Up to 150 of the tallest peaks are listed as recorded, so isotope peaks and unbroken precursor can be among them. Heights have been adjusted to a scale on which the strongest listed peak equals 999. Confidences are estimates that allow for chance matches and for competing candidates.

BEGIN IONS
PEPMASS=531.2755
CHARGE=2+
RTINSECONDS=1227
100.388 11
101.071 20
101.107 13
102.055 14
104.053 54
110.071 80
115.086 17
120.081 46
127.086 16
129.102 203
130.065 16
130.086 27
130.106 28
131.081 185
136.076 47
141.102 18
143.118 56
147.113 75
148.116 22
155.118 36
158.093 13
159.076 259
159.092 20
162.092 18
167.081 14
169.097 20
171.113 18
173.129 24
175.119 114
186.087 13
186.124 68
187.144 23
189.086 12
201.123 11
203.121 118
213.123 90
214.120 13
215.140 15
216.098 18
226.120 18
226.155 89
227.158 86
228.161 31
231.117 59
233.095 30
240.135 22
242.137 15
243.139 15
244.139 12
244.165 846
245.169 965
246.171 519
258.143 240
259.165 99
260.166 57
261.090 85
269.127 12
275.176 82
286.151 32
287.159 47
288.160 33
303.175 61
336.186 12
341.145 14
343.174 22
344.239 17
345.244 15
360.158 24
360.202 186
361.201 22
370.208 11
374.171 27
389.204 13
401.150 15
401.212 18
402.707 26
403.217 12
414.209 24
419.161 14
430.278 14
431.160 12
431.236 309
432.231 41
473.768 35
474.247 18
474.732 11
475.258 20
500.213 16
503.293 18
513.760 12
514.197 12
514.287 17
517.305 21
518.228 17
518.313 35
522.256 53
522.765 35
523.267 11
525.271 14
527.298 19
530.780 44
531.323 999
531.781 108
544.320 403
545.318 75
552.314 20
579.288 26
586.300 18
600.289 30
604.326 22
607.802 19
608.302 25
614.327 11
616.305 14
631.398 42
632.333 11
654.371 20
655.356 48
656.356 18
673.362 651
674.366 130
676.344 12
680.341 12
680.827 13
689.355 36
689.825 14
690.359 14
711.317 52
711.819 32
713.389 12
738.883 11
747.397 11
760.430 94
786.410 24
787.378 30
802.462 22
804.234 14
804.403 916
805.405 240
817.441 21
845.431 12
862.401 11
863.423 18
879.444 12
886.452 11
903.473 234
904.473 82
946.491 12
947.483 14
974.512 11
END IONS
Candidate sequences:
#1 SAVMELAGQR | 0.99
PTMs: none; Monoisotopic mass: 1060.5335 Da; Error: +2.7 ppm; Matched intensity: 44%; Cleavages seen: 9 of 9; From protein: DNA 3'-5' helicase (Amuc_1075, B2UR16); Location: 569-578; Species: Akkermansia muciniphila; Neutral mass: 1060.536 Da; Order taken from the database: none
Assignments: 804.40 y7, 673.36 y6, 544.32 y5, 431.24 y4, 159.08 b2, 258.14 b3, 805.41 y7 isotope, 903.47 y8, 360.20 y3, 131.08 a2, 674.37 y6 isotope, 203.12 VM-CO internal, 175.12 y1, 261.09 ME internal, 904.47 y8 isotope, 303.18 y2, 231.12 VM internal, 143.12 AV-CO internal, 104.05 imm M, 655.36 y6-H2O, 522.77 prec-NH3^2+, 286.15 y2-NH3, 787.38 y7-NH3, 233.10 ME-CO internal, 374.17 MEL internal, 402.71 y7^2+, 414.21 y4-NH3, 360.16 VME internal, 361.20 y3 isotope, 240.14 b3-H2O, 343.17 y3-NH3, 101.07 imm Q, 527.30 y5-NH3, 656.36 y6-H2O isotope, 171.11 AV internal, 518.23 b5, 500.21 b5-H2O, 102.06 imm E, 186.09 GQ internal, 158.09 y1-NH3, 974.51 y9, 523.27 prec-NH3^2+ isotope, 370.21 LAGQ internal, 886.45 y8-NH3

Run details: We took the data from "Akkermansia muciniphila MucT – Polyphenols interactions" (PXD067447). The biological source of the sample is Akkermansia muciniphila ATCC BAA-835. Conditions of this sample: strain: MucT (ATCC BAA-835); material: cells; medium: basal medium; treatment: vehicle control; time: 21 h. The digestion used trypsin. Fragmentation was carried out by HCD, with Orbitrap Exploris 480 as the instrument.